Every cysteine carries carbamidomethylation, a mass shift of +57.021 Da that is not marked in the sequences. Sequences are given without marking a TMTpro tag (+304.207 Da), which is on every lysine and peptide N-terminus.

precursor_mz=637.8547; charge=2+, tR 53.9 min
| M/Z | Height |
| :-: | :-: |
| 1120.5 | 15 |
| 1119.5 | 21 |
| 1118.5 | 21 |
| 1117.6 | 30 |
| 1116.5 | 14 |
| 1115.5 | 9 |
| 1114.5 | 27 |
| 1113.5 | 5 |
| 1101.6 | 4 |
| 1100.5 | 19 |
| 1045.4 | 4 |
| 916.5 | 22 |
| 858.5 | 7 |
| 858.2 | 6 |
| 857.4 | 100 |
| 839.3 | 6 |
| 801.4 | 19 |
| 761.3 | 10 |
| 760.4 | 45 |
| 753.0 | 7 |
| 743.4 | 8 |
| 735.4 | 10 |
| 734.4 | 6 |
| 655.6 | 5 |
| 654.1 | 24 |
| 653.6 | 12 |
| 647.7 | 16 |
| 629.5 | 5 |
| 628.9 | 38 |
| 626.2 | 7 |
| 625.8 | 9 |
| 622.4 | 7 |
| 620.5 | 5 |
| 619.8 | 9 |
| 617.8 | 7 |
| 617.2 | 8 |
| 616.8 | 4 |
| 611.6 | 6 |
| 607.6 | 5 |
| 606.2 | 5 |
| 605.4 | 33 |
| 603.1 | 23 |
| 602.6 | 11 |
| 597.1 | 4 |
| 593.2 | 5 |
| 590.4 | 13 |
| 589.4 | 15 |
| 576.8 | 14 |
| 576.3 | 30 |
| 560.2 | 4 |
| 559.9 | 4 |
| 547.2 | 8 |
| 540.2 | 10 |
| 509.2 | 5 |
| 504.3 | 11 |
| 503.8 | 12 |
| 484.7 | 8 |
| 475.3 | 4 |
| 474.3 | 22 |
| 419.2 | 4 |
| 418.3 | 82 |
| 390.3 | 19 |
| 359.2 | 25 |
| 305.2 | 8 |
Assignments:
359.2 y(3) +AIR
474.3 y(4) +D
589.4 y(5) +D
760.4 y(7) +GN
857.4 y(8) +P
418.3 b(1) +I
801.4 b(5)
916.5 b(6) +D
1100.5 b(8) +AI
839.3 y(8)-H2O
390.3 a(1)
628.9 prec-H2O 2+
419.2 b(1) iso1
475.3 y(4) iso1
761.3 y(7) iso1
1101.6 b(8) iso1
Best candidate: IPGNDDAIR (0.99)
Molecular formula: C48[13C]7H92N14[15N]2O18
Calculated monoisotopic mass: 1273.6951 Da
Error: -0.2 ppm
Bond coverage: 6 of 8
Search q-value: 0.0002
Protein match: Small ribosomal subunit protein uS2 (rpsB, A0A291QG86)
Residues: 201-209
Species: Streptomyces formicae
Observed mass: 1273.695 Da
Stretches of unproven order: G3-N4, A7-I8

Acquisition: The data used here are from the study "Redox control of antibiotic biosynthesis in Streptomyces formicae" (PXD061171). Sample origin: Streptomyces formicae. The sample: material: whole-cell biomass; medium: SFM agar; time: 5 days growth. The sample was digested using trypsin. How were the spectra acquired? On Orbitrap Eclipse, using CID. The fragment scans are low resolution (about ±0.5 m/z).